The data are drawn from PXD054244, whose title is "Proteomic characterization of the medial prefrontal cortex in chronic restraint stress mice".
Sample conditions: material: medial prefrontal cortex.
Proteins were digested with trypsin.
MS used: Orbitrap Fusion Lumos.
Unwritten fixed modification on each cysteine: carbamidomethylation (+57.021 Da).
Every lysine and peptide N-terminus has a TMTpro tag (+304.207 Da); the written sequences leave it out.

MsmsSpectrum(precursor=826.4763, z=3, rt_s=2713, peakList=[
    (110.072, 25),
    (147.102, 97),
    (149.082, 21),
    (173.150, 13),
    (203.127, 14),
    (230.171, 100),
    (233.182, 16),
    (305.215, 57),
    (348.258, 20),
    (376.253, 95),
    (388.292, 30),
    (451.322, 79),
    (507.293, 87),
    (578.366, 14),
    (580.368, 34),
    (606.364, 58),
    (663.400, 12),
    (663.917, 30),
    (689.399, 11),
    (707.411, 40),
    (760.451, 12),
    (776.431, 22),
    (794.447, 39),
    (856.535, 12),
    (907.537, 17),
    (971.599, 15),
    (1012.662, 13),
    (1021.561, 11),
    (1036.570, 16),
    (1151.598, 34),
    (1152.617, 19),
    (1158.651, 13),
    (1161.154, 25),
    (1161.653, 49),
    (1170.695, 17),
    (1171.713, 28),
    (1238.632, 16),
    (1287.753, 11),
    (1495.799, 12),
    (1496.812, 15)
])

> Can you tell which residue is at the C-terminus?
K, that is, lysine.

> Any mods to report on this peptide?
No modification to report.

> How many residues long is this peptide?
Its length is 14 residues.

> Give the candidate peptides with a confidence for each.
AMVTSLEDSLNKEK
Confidence: 0.99
Also possible: -

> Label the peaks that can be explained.
mz,ion
451.32,y(1)+
580.37,y(2)+
1012.66,y(3)+
663.92,y(6)++
376.25,b(1)+
507.29,b(2)+
606.36,b(3)+
707.41,b(4)+
794.45,b(5)+
1036.57,b(7)+
1151.60,b(8)+
1238.63,b(9)+
689.40,b(4)-H2O+
776.43,b(5)-H2O+
348.26,a(1)+
578.37,a(3)+
305.22,whole tag

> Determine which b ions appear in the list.
b1, b2, b3, b4, b5, b7, b8 and b9.

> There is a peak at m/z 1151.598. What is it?
m/z 1151.598 is identified as b(8)+, representing the first 8 residues (AMVTSLED), charge 1+.

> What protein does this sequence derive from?
Nucleoprotein TPR (Tpr, F6ZDS4), residues 1041 to 1054.

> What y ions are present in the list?
y1, y2, y3 and y6.